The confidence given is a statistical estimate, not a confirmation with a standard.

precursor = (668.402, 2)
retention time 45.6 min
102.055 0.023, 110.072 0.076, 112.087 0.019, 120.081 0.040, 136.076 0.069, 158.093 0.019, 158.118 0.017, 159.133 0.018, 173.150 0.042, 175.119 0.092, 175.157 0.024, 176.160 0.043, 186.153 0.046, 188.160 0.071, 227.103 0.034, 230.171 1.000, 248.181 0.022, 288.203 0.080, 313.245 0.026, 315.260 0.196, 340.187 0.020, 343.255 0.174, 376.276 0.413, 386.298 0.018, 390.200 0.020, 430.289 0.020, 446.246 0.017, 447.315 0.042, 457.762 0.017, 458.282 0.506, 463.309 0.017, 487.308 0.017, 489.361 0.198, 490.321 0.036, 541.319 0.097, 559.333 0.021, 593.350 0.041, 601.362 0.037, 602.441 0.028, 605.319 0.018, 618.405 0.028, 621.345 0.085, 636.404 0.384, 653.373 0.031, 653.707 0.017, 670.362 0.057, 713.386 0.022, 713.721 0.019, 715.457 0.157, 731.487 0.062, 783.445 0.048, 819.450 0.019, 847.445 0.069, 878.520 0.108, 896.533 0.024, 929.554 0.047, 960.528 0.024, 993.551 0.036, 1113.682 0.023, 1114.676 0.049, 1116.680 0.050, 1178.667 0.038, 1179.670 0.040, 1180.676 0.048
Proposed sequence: (+229.16)-LDM(+15.99)EILK(+229.16) - 50% / (+229.16)-LM(+15.99)DEILK(+229.16) - 20%
Observed mass: 1334.789 Da
Peak labels (best match):
- imm. E, 102.06
- tag ion, 230.17
- a1, 315.26
- b1, 343.26
- y1, 376.28
- a2, 430.29
- b2, 458.28
- y2, 489.36
- b3-CH4SO, 541.32
- y3, 602.44
- b3, 605.32
- precursor-CH4SO++, 636.40
- b4-CH4SO, 670.36
- y4, 731.49
- b5-CH4SO, 783.45
- a5, 819.45
- b5, 847.45
- y5, 878.52
- b6-CH4SO, 896.53
- y6-CH4SO, 929.55
- b6, 960.53
- y6, 993.55

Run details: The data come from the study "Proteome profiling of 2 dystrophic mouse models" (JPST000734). The analysed material came from Mus musculus. Sample details: strain: C57BL/6 background; material: tibialis anterior muscle; health: mixed: healthy and Duchenne muscular dystrophy models; time: 16 weeks of age; multiplexed genotypes: wild type, mdx, mdx52 (3 mice each); fraction: IEF fraction 40. The digesting enzyme was trypsin. Fragment spectra were generated by HCD and measured on Q Exactive.